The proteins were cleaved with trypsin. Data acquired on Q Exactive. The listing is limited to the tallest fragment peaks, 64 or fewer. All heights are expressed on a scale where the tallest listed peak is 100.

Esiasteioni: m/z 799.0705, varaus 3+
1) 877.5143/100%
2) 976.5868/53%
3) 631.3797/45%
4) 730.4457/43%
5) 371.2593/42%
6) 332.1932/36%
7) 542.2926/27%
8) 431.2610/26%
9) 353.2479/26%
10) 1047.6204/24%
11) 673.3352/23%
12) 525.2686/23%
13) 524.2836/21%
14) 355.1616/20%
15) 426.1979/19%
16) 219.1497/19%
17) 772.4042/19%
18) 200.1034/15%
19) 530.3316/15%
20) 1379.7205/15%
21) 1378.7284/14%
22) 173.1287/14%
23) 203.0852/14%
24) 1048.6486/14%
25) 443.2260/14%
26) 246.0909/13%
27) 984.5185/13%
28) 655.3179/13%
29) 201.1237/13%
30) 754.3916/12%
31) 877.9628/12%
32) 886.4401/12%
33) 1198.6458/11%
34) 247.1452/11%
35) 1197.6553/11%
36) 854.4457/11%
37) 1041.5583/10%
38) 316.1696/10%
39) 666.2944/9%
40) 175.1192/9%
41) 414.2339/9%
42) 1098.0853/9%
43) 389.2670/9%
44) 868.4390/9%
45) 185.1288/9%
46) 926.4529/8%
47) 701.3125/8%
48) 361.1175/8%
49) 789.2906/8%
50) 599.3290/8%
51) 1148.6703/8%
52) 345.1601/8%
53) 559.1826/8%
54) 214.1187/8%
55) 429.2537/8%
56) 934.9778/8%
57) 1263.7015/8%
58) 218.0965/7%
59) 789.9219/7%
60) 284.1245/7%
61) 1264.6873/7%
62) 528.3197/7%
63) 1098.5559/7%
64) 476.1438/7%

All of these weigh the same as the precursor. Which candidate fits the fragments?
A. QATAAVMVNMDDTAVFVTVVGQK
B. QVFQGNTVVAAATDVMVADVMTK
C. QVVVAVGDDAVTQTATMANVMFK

It's A: QATAAVMVNMDDTAVFVTVVGQK.

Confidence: firm
Explained peaks: 173.1287 = int VT-CO, 200.1034 = b2, 201.1237 = int VT, 214.1187 = int VN, 218.0965 = int NM-CO, 219.1497 = int VF-CO, 246.0909 = int NM, 247.1452 = int VF, 284.1245 = b3-NH3, 332.1932 = y3, 345.1601 = int MVN, 355.1616 = b4-NH3, 361.1175 = int NMD, 414.2339 = y4-NH3, 426.1979 = b5-NH3, 431.2610 = y4, 443.2260 = b5, 476.1438 = int NMDD, 524.2836 = b6-H2O, 525.2686 = b6-NH3, 530.3316 = y5, 542.2926 = b6, 631.3797 = y6, 655.3179 = b7-H2O, 673.3352 = b7, 730.4457 = y7, 754.3916 = b8-H2O, 772.4042 = b8, 868.4390 = b9-H2O, 877.5143 = y8, 886.4401 = b9, 976.5868 = y9, 1047.6204 = y10, 1098.5559 = y21++, 1148.6703 = y11, 1263.7015 = y12, 1264.6873 = y12 13C, 1378.7284 = y13, 1379.7205 = y13 13C